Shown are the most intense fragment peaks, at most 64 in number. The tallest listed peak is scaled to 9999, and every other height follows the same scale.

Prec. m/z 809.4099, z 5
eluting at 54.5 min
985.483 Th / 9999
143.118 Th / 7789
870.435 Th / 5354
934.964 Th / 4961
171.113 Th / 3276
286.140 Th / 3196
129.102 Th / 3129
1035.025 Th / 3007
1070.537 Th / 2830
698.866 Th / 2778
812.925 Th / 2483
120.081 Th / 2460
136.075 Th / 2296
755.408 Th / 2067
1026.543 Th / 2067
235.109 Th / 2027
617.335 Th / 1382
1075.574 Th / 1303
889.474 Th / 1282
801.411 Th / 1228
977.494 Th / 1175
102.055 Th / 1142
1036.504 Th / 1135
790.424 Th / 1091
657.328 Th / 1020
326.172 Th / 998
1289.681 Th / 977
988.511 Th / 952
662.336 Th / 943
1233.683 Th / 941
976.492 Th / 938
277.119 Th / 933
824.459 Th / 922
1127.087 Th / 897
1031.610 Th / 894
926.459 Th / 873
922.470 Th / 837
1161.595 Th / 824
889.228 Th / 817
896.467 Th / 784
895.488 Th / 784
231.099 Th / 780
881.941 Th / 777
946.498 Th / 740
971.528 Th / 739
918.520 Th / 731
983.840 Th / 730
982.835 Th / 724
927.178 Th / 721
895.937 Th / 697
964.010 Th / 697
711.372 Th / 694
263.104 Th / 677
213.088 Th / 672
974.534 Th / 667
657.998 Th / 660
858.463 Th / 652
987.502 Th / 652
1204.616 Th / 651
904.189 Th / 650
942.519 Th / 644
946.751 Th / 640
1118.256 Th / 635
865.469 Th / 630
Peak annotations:
- 662.336: y5
- 790.424: y6 +K
- 918.520: y7 +K
- 1031.610: y8 +I
- 1233.683: y10 +SD
- 617.335: y10^2
- 698.866: y11^2 +Y
- 755.408: y12^2 +L
- 812.925: y13^2 +D
- 870.435: y14^2 +D
- 934.964: y15^2 +E
- 985.483: y16^2 +T
- 657.328: y16^3
- 1035.025: y17^2 +V
- 1070.537: y18^2 +A
- 1127.087: y19^2 +L
- 1289.681: y22^2 +PDI
- 988.511: y25^3 +QEK
- 1118.256: y28^3 +EFL
- 171.113: b2 +GL
- 286.140: b3 +D
- 895.937: b15^2
- 926.459: y15-17^2
- 976.492: y16-18^2
- 143.118: a2
- 213.088: internal PD
- 231.099: internal TE
- 235.109: internal DF-28
- 263.104: internal DF
- 277.119: internal FE
- 326.172: internal PDI
- 102.055: imm(E)
- 120.081: imm(F)
- 136.075: imm(Y)
Call: GLDFEEEFLQEKPDILAVTEDDLYSDIKKELC(pam)AR, probability 35%
Measured neutral mass: 4042.013 Da

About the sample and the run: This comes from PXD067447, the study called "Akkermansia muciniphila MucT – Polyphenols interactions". The material is from Akkermansia muciniphila ATCC BAA-835. Sample conditions: strain: MucT (ATCC BAA-835); material: cells; medium: basal medium; treatment: vehicle control; time: 21 h. The peptides come from proteins digested with trypsin. Spectra were acquired by HCD fragmentation; the instrument was Orbitrap Exploris 480.